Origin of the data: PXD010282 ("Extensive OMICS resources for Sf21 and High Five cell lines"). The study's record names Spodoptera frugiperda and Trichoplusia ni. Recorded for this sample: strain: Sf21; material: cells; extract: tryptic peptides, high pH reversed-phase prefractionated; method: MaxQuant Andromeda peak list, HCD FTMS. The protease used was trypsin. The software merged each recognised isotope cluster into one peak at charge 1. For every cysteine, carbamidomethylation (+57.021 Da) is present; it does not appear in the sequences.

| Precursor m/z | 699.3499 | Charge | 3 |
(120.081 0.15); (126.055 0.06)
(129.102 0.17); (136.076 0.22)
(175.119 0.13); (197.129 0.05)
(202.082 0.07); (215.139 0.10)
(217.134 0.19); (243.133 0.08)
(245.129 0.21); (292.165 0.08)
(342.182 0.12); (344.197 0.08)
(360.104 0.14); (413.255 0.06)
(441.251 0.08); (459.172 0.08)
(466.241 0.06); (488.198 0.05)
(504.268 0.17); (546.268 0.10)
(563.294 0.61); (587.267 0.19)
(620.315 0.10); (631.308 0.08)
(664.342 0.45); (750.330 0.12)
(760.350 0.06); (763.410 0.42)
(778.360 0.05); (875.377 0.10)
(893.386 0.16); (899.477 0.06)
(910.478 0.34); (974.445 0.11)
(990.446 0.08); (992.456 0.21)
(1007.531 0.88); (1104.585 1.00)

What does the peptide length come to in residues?
Its length is 18 residues.

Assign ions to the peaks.
175.119,y1 +R
466.241,y4 +YGA
563.294,y5 +P
664.342,y6 +T
763.410,y7 +V
910.478,y8 +F
1007.531,y9 +P
504.268,y9++
1104.585,y10 +P
243.133,b2 +EL
778.360,b6
893.386,b7 +D
992.456,b8 +V
546.268,y5-NH3
631.308,b5-H2O
760.350,b6-H2O
875.377,b7-H2O
974.445,b8-H2O
215.139,a2
197.129,int. VP
217.134,int. PF-CO
245.129,int. PF
292.165,int. YK
342.182,int. PPF
344.197,int. PFV
360.104,int. DED
441.251,int. VPPF
459.172,int. DEDV
488.198,int. KDED
120.081,F immonium
136.076,Y immonium

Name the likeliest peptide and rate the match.
* ELYKDEDVPPFVTPYGAR 99%

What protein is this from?
Dicer-2-PA (A0A2P1DM58, Spodoptera frugiperda), residues 565 to 582; the same sequence is also encoded elsewhere (other genes: 3).

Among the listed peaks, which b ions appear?
b2, b6, b7 and b8.

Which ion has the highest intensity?
The m/z 1104.585 peak is y10, meaning the last 10 residues (PPFVTPYGAR), charge 1+.

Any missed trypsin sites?
Cleavage was missed after K4, for a total of 1.